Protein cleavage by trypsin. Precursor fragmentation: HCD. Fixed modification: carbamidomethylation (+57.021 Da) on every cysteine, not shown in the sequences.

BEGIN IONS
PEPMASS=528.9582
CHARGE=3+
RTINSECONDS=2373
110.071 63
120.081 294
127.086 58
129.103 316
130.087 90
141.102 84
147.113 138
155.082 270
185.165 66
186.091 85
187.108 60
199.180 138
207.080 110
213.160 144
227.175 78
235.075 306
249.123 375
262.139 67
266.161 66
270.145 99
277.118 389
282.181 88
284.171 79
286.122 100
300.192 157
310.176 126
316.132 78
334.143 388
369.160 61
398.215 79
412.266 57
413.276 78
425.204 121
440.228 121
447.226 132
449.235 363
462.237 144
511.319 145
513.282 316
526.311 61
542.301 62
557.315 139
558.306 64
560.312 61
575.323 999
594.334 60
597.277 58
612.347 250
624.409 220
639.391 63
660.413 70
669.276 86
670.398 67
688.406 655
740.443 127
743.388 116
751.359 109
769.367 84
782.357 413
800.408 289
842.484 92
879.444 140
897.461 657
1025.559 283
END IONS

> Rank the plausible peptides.
  KM(ox)SVIIPGMTLNHK (0.99)

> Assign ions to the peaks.
110.071: imm(H), 127.086: int(PG-CO), 129.103: y1-H2O, 130.087: y1-NH3, 147.113: y1, 155.082: int(PG), 185.165: int(VI-CO), 187.108: int(SV), 199.180: int(II-CO), 207.080: int(M(ox)S-CO), 213.160: int(VI), 227.175: int(II), 235.075: int(M(ox)S), 266.161: y2-H2O, 282.181: int(SVI-H2O), 284.171: y2, 286.122: int(PGM), 300.192: int(SVI), 316.132: int(M(ox)SV-H2O), 334.143: int(M(ox)SV), 398.215: y3, 413.276: int(SVII), 440.228: y8-H2O++, 447.226: int(M(ox)SVI), 449.235: y8++, 462.237: b4, 557.315: b5-H2O, 575.323: b5, 594.334: b11++, 612.347: y5, 624.409: b6-CH4SO, 660.413: a6, 670.398: b6-H2O, 688.406: b6, 743.388: y6, 800.408: y7, 842.484: b8, 879.444: y8-H2O, 897.461: y8

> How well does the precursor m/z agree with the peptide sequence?
The expected m/z is 528.9582, making the error 0.0 ppm.